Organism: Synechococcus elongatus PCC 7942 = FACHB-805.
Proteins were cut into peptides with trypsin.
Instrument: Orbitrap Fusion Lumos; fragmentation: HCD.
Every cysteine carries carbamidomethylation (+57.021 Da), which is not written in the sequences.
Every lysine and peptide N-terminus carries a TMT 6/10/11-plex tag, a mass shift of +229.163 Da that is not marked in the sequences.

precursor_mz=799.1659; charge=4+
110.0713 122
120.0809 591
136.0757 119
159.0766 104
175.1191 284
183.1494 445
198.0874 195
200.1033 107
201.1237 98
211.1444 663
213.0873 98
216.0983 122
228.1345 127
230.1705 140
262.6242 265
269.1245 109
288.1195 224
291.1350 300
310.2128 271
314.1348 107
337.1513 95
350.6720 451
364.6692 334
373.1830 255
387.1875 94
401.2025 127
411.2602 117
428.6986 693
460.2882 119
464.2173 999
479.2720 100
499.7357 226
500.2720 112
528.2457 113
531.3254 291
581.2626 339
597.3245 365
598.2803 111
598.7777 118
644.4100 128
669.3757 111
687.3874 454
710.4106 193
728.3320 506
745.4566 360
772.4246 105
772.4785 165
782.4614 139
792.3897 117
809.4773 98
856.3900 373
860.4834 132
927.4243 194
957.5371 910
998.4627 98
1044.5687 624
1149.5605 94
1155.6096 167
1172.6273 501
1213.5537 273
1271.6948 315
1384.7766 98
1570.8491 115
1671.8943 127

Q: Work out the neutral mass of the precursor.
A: From (m/z − 1.00728) × 4 we get 3192.634 Da.

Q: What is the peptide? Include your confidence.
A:
  M[Oxidation]M[Oxidation]GFQAAGSAPLVTGEIVQSPDTIATAIR, very strong, 99%

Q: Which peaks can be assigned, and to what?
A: 120.0809 -> immonium F; 159.0766 -> SA internal; 175.1191 -> y1; 183.1494 -> PL-CO internal; 198.0874 -> QS-H2O internal; 200.1033 -> QA internal; 201.1237 -> VT internal; 211.1444 -> PL internal; 213.0873 -> PD internal; 216.0983 -> QS internal; 228.1345 -> VQ internal; 230.1705 -> tag ion; 288.1195 -> TGE internal; 310.2128 -> PLV internal; 314.1348 -> PDT internal; 387.1875 -> VTGE internal; 401.2025 -> TGEI internal; 411.2602 -> PLVT internal; 460.2882 -> y4; 479.2720 -> y9++; 531.3254 -> y5; 581.2626 -> b3; 597.3245 -> PLVTGE internal; 644.4100 -> y6; 728.3320 -> b4; 745.4566 -> y7; 792.3897 -> b5-CH4SO; 856.3900 -> b5; 860.4834 -> y8; 927.4243 -> b6; 957.5371 -> y9; 998.4627 -> b7; 1044.5687 -> y10; 1149.5605 -> b10-CH4SO; 1155.6096 -> y11-NH3; 1172.6273 -> y11; 1213.5537 -> b10; 1271.6948 -> y12; 1384.7766 -> y13; 1570.8491 -> y15; 1671.8943 -> y16

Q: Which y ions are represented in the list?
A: y1, y4, y5, y6, y7, y8, y9, y10, y11, y12, y13, y15 and y16.

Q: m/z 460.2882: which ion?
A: The ion at m/z 460.2882 is y4, corresponding to the last 4 residues (TAIR), charge 1+.

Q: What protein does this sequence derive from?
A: Threonine synthase (Synpcc7942_2612, Q31JX7), residues 230 to 258.

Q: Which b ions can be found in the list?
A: b3, b4, b5, b6, b7 and b10.